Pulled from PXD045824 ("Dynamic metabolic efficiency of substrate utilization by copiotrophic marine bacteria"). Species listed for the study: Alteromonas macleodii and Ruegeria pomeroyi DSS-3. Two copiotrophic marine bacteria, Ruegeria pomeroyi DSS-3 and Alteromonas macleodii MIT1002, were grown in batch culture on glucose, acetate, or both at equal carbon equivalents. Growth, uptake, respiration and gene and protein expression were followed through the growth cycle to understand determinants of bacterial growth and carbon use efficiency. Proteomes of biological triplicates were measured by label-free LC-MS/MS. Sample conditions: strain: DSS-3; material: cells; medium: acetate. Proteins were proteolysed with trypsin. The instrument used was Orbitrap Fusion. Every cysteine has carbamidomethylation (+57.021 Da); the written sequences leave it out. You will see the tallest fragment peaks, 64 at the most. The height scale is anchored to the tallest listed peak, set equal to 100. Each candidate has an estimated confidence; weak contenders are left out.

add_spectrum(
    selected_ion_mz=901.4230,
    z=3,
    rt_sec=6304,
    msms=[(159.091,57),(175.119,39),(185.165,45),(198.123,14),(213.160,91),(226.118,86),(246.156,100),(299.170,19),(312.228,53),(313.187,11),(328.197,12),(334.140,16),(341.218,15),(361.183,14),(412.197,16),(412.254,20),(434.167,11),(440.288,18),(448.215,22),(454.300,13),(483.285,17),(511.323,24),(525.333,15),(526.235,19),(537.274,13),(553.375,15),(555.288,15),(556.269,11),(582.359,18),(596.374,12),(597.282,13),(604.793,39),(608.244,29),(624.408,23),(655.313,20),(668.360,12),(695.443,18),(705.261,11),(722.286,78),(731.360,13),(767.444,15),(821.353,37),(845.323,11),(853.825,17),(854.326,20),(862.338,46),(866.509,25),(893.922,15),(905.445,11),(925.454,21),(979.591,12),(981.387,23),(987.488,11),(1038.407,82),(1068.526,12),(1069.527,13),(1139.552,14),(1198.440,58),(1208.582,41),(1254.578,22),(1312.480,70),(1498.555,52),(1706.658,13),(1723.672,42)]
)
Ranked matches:
  IVVLGAAAGGGLPQWNCGCVNCSDAR, probability 0.99
Elemental formula: C112H180N36O36S3 | Calculated monoisotopic mass: 2701.2523 Da | Explained intensity: 70% | Protein: Coenzyme PQQ synthesis protein B (pqqB, Q5LTB1) | Taxon: Ruegeria pomeroyi
Peaks accounted for: imm W = 159.091, y1 = 175.119, a2 = 185.165, int PQ-CO = 198.123, b2 = 213.160, int PQ = 226.118, y2 = 246.156, b3 = 312.228, int LGAA = 313.187, int VLGA = 341.218, y3 = 361.183, int PQW = 412.197, y4 = 448.215, b6 = 553.375, y5 = 608.244, b7 = 624.408, b8 = 695.443, y6-NH3 = 705.261, y6 = 722.286, y7 = 821.353, y14-NH3++ = 853.825, y14-NH3++ 13C = 854.326, y14++ = 862.338, b11 = 866.509, b12 = 979.591, y8 = 981.387, y9 = 1038.407, y10 = 1198.440, y11 = 1312.480, y12 = 1498.555, y14-NH3 = 1706.658, y14 = 1723.672